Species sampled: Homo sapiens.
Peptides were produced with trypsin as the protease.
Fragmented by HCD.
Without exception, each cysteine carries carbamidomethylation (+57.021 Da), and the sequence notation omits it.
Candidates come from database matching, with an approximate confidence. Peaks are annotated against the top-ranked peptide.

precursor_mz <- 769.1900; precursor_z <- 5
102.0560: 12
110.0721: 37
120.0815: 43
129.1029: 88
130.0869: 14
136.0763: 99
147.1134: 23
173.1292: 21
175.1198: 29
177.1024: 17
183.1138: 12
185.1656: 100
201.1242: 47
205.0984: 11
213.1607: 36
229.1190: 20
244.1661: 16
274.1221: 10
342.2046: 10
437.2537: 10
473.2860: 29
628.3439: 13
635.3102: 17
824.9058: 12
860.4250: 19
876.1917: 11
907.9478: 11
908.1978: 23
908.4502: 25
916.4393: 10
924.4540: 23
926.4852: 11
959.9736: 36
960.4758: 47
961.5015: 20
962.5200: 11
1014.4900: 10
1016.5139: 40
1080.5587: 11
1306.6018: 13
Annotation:
* 102.06 = Imm-E
* 110.07 = Imm-H
* 136.08 = Imm-Y
* 175.12 = y(1)
* 185.17 = a(2)
* 201.12 = int VE-CO
* 213.16 = b(2)
* 229.12 = int VE
* 342.20 = b(3)
* 473.29 = y(4)
* 635.31 = y(10)(2+)
* 824.91 = y(13)(2+)
* 860.43 = y(14)(2+)
* 924.45 = y(15)(2+)
* 959.97 = y(16)(2+)
* 960.48 = y(16)(2+) 13C
* 1016.51 = y(17)(2+)
* 1080.56 = y(18)(2+)
Sequences that fit:
* LVEVDSGRQIEYEYKLAQALHEMREQHDAQVR at M+1 (90%)
Formula: C165H262N50O54S
Cleavages seen: 11 of 31
Protein: Lamin-B1 (LMNB1, P20700)
Organism: Homo sapiens
Neutral mass: 3840.914 Da (M+1 peak)
Stretches of unproven order: L1-V2, V4-Y14, L20-E22, M23-D28, A29-V31